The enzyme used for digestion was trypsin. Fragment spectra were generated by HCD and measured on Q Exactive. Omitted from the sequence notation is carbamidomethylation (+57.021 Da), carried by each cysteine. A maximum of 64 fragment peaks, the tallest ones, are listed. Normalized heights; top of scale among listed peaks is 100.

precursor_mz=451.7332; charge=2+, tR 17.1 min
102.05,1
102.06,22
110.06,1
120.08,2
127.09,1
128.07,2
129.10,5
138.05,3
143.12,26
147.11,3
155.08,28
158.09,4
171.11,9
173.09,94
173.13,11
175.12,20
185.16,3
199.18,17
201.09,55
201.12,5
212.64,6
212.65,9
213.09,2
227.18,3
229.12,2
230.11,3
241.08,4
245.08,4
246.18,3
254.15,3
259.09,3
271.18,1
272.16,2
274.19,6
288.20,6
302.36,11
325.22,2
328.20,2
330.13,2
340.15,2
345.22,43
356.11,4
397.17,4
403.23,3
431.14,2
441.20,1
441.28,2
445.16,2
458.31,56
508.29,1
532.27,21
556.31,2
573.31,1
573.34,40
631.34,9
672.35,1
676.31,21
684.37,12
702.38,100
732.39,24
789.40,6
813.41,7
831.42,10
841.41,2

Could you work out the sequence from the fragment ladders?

The precursor, m/z 451.7332 with charge state 2+, has neutral mass 901.452 Da.

y ions in order from the C-terminus, measured from water plus a proton (19.018):
y1 175.12: +156.10 = R
y2 288.20: +113.08 = L/I
y3 345.22: +57.02 = G
y4 458.31: +113.09 = L/I
y5 573.34: +115.03 = D
y6 702.38: +129.04 = E
y7 831.42: +129.04 = E
MH+ exceeds the last y ion by 71.04, corresponding to A

Take a proton (1.007) as the start and read the b series from the N-terminus:
b2 201.09: +200.08 = a gap that fits A + E (order open)
b3 330.13: +129.04 = E
b4 445.16: +115.03 = D

The assignment is AEEDLGLR, and calculation gives its mass as 901.451 Da. The masses do not tell L from I, so that choice is not read from the ladders.

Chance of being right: 99%
What each peak is:
  702.38 y6
  173.09 a2
  458.31 y4
  201.09 b2
  345.22 y3
  573.34 y5
  143.12 internal-LG-28
  102.06 Imm-E
  175.12 y1
  684.37 y6-18
  831.42 y7
  171.11 internal-LG
  813.41 y7-18
  288.20 y2
  201.12 internal-DL-28
  241.08 internal-EE-18
  245.08 internal-ED
  158.09 y1-17
  259.09 internal-EE
  328.20 y3-17
  229.12 internal-DL
  445.16 b4
  556.31 y5-17
  441.28 y4-17
  330.13 b3
  271.18 y2-17